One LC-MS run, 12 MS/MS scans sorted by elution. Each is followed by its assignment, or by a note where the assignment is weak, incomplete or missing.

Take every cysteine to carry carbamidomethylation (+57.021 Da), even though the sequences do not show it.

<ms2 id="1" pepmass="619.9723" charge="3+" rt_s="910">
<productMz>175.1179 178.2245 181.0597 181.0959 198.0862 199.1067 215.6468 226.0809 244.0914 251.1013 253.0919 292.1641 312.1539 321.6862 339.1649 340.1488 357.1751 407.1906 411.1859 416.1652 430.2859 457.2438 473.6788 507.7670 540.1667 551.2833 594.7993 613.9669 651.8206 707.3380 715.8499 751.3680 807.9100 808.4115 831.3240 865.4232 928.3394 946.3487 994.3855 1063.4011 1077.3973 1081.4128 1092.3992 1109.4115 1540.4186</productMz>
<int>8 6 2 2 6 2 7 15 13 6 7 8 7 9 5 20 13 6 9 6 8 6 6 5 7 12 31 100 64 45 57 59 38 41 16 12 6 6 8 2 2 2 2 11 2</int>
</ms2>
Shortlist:
1) QDLAQNSSTAAEPDRVR: 99%
Modifications: none
Share of listed intensity explained: 82%
Source protein: Pyruvate dehydrogenase E1 component (aceE, A0R0B0)
Labelled peaks:
| m/z | ion |
|---|---|
| 175.1179 | y1 |
| 215.6468 | y3++ |
| 226.0809 | b2-H2O |
| 244.0914 | b2 |
| 321.6862 | y5++ |
| 339.1649 | b3-H2O |
| 340.1488 | b3-NH3 |
| 357.1751 | b3 |
| 411.1859 | b4-NH3 |
| 430.2859 | y3 |
| 457.2438 | y8++ |
| 507.7670 | y9++ |
| 551.2833 | y10++ |
| 594.7993 | y11++ |
| 613.9669 | p-H2O+++ |
| 651.8206 | y12++ |
| 707.3380 | y13-NH3++ |
| 715.8499 | y13++ |
| 751.3680 | y14++ |
| 807.9100 | y15++ |
| 808.4115 | y15++ 13C |
| 865.4232 | y16++ |

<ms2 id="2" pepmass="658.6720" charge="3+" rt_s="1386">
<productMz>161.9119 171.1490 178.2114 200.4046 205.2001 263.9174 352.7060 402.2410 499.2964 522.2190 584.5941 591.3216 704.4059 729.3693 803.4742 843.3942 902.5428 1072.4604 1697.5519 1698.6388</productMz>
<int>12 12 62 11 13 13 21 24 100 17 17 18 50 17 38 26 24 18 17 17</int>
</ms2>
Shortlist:
1) KPDHLIVVDNDNDPQVR: 90%
Modifications: none
Share of listed intensity explained: 61%
Source protein: Galactofuranosyltransferase GlfT1 (glfT1, A0R5Z2)
Labelled peaks:
| m/z | ion |
|---|---|
| 352.7060 | b6++ |
| 402.2410 | y3 |
| 499.2964 | y4 |
| 591.3216 | b5 |
| 704.4059 | b6 |
| 803.4742 | b7 |
| 843.3942 | y7 |
| 902.5428 | b8 |
| 1072.4604 | y9 |

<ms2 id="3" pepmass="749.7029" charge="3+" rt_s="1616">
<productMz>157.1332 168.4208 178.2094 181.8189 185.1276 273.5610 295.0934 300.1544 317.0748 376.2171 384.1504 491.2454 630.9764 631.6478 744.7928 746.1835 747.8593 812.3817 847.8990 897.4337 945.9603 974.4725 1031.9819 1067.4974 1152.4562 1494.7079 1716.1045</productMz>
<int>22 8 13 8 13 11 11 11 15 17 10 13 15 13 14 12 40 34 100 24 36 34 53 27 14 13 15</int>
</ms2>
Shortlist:
1) IADGPVAETGYGPVRGTDDGTAK: 90%
Modifications: none
Share of listed intensity explained: 73%
Source protein: Carboxylic ester hydrolase (MSMEG_3667, A0QYI2)
Labelled peaks:
| m/z | ion |
|---|---|
| 157.1332 | a2 |
| 185.1276 | b2 |
| 300.1544 | b3 |
| 376.2171 | y4 |
| 491.2454 | y5 |
| 747.8593 | y15++ |
| 812.3817 | y16++ |
| 847.8990 | y17++ |
| 897.4337 | y18++ |
| 945.9603 | y19++ |
| 974.4725 | y20++ |
| 1031.9819 | y21++ |
| 1067.4974 | y22++ |
| 1494.7079 | y15 |

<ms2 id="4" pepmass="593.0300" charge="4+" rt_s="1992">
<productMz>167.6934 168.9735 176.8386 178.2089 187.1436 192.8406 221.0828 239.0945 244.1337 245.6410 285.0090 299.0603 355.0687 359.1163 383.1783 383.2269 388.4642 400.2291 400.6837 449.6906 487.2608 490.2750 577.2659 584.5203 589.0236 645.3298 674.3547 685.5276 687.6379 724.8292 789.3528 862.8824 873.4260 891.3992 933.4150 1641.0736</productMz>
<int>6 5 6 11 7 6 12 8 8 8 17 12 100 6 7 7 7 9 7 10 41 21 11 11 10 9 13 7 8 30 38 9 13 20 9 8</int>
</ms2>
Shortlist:
1) CRVQFEERVEDEFGTPQSR: 90%
Modifications: only the fixed ones
Share of listed intensity explained: 32%
Source protein: DUF4190 domain-containing protein (MSMEG_3229, A0QXA5)
Labelled peaks:
| m/z | ion |
|---|---|
| 244.1337 | y4++ |
| 487.2608 | y4 |
| 645.3298 | y6 |
| 724.8292 | b11++ |
| 789.3528 | b12++ |
| 862.8824 | b13++ |
| 891.3992 | b14++ |
| 933.4150 | b15-NH3++ |

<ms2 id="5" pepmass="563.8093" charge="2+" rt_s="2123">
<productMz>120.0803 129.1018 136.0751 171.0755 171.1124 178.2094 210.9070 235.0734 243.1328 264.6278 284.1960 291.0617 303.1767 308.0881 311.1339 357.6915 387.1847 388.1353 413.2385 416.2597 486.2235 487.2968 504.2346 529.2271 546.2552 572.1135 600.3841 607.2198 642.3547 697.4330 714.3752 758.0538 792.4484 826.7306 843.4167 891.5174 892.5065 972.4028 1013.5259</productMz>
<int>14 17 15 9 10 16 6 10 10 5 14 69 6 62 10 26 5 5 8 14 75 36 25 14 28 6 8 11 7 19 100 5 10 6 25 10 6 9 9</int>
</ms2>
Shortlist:
1) LGIEPAEELR: 90%
Modifications: none
Share of listed intensity explained: 26%
Labelled peaks:
| m/z | ion |
|---|---|
| 171.1124 | b2 |
| 284.1960 | b3 |
| 357.6915 | y6++ |
| 413.2385 | b4 |
| 714.3752 | y6 |
| 843.4167 | y7 |
| 1013.5259 | y9 |

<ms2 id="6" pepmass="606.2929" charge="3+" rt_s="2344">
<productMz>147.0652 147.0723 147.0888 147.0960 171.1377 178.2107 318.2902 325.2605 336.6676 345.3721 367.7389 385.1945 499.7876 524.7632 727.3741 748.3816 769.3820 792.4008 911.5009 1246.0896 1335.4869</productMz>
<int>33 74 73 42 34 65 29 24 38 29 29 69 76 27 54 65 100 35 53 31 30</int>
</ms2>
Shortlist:
1) SM(+15.99)SPETWAALSTHLNR: 60%
2) anything else: 40%
Labelled peaks:
| m/z | ion |
|---|---|
| 727.3741 | y6 |
| 748.3816 | y13++ |
| 911.5009 | y8 |

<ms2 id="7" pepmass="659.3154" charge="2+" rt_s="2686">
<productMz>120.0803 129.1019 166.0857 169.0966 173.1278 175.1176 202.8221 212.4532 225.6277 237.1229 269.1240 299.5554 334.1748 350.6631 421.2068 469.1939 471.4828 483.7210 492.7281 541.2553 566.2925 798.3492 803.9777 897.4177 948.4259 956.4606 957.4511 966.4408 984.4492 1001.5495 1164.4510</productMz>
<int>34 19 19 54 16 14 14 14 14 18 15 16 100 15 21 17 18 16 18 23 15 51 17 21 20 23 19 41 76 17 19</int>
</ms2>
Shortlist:
1) ERWPGGDVSPAF: 90%
Modifications: none
Share of listed intensity explained: 67%
Source protein: Lipoprotein (MSMEG_3058, A0QWT6)
Labelled peaks:
| m/z | ion |
|---|---|
| 120.0803 | imm(F) |
| 166.0857 | y1 |
| 169.0966 | int. PA |
| 237.1229 | y2 |
| 269.1240 | b2-NH3 |
| 334.1748 | y3 |
| 421.2068 | y4 |
| 483.7210 | b9-H2O++ |
| 492.7281 | b9++ |
| 541.2553 | b10++ |
| 798.3492 | b7 |
| 897.4177 | b8 |
| 956.4606 | a9 |
| 966.4408 | b9-H2O |
| 984.4492 | b9 |

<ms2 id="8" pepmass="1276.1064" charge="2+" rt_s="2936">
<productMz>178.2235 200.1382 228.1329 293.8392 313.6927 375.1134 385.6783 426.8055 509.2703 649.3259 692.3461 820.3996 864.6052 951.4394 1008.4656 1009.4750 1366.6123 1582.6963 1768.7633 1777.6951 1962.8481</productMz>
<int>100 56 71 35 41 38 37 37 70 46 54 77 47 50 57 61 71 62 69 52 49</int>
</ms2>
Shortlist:
1) QVINATGVWTDETQGMAGGQGQFR: 90%
Modifications: none
Share of listed intensity explained: 59%
Labelled peaks:
| m/z | ion |
|---|---|
| 200.1382 | a2 |
| 228.1329 | b2 |
| 509.2703 | b5-NH3 |
| 692.3461 | y6 |
| 820.3996 | y8 |
| 951.4394 | y9 |
| 1008.4656 | y10 |
| 1009.4750 | y10 13C |
| 1366.6123 | y13 |
| 1582.6963 | y15 |
| 1768.7633 | y16 |

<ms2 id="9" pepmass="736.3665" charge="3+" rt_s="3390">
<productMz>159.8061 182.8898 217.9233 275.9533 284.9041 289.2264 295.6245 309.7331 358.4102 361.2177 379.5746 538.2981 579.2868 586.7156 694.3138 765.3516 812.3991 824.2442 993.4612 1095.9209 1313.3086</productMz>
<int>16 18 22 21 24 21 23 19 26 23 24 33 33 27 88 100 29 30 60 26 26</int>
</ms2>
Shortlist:
1) AAEVGGTTTVVEVDLADMSSVR: 60%
2) anything else: 40%
Labelled peaks:
| m/z | ion |
|---|---|
| 361.2177 | y3 |
| 579.2868 | y5 |
| 694.3138 | y6 |
| 765.3516 | y7 |
| 993.4612 | y9 |

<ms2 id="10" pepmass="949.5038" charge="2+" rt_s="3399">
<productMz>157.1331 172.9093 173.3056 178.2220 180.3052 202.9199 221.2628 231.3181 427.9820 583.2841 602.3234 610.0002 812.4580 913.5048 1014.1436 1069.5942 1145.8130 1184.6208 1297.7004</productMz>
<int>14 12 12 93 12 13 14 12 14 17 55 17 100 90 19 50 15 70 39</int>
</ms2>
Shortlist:
1) LAETWLDGVTPLPAGTTR: 90%
Modifications: none
Share of listed intensity explained: 65%
Labelled peaks:
| m/z | ion |
|---|---|
| 157.1331 | a2 |
| 583.2841 | b5-H2O |
| 602.3234 | y6 |
| 812.4580 | y8 |
| 913.5048 | y9 |
| 1069.5942 | y11 |
| 1184.6208 | y12 |
| 1297.7004 | y13 |

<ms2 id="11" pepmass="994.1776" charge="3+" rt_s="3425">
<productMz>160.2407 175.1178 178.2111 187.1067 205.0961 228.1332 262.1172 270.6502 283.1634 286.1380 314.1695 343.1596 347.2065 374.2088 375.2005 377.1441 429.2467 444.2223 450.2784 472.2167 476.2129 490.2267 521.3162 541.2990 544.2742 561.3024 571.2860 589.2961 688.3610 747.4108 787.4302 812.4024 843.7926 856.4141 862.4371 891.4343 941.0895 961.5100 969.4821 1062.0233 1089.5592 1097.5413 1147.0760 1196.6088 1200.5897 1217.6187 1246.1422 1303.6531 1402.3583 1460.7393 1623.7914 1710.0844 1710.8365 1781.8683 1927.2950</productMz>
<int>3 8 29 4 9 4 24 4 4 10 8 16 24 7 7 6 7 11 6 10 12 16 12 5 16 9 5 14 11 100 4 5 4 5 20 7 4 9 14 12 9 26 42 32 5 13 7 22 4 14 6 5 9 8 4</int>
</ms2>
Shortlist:
1) FGGIDVVVANAGVASYGSVQQVDPEAFKR: 99%
Modifications: none
Share of listed intensity explained: 82%
Source protein: Short-chain dehydrogenase/reductase SDR (MSMEI_4090, I7FPA9)
Labelled peaks:
| m/z | ion |
|---|---|
| 175.1178 | y1 |
| 187.1067 | int. SV |
| 205.0961 | b2 |
| 228.1332 | int. VQ |
| 262.1172 | b3 |
| 286.1380 | int. GID |
| 314.1695 | int. DVV |
| 343.1596 | int. QVD |
| 347.2065 | a4 |
| 374.2088 | y6++ |
| 375.2005 | b4 |
| 450.2784 | y3 |
| 472.2167 | b5-H2O |
| 490.2267 | b5 |
| 521.3162 | y4 |
| 561.3024 | a6 |
| 571.2860 | b6-H2O |
| 589.2961 | b6 |
| 688.3610 | b7 |
| 747.4108 | y6 |
| 787.4302 | b8 |
| 812.4024 | y14++ |
| 862.4371 | y7 |
| 891.4343 | y16++ |
| 961.5100 | y8 |
| 969.4821 | y18++ |
| 1062.0233 | y20++ |
| 1089.5592 | y9 |
| 1097.5413 | y21++ |
| 1147.0760 | y22++ |
| 1196.6088 | y23++ |
| 1200.5897 | y10-NH3 |
| 1217.6187 | y10 |
| 1246.1422 | y24++ |
| 1303.6531 | y25++ |
| 1460.7393 | y13 |
| 1623.7914 | y14 |
| 1710.8365 | y15 |
| 1781.8683 | y16 |

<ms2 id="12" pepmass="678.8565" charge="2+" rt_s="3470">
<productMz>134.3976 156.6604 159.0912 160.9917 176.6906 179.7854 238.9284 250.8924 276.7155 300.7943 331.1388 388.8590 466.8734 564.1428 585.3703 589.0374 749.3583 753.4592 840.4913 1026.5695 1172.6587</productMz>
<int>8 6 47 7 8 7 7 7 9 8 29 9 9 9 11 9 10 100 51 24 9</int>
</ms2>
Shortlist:
1) SGWWSPAPLRLS: 90%
Modifications: none
Share of listed intensity explained: 68%
Source protein: Integral membrane indolylacetylinositol arabinosyltransferase EmbC (embC, I7FMU5)
Labelled peaks:
| m/z | ion |
|---|---|
| 159.0912 | imm(W) |
| 331.1388 | b3 |
| 585.3703 | y5 |
| 753.4592 | y7 |
| 840.4913 | y8 |
| 1026.5695 | y9 |

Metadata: The sample originates from Mycolicibacterium smegmatis. FLAG pull-downs were used to find interaction partners of the essential transcription factor CarD and of ApeB in Mycobacterium smegmatis. Eluates from CarD-FLAG, ApeB-FLAG and untagged wild-type strains were analysed at exponential and stationary growth phase, one run each. Sample conditions: material: cells; genotype: wild type (untagged); time: stationary phase (24 h); medium: Middlebrook 7H9 with 0.2% glycerol and 0.05% Tween 80; extract: anti-FLAG immunoprecipitation eluate. Peptides were produced with trypsin as the protease. Fragmentation was carried out by HCD, with Orbitrap Fusion Lumos as the instrument.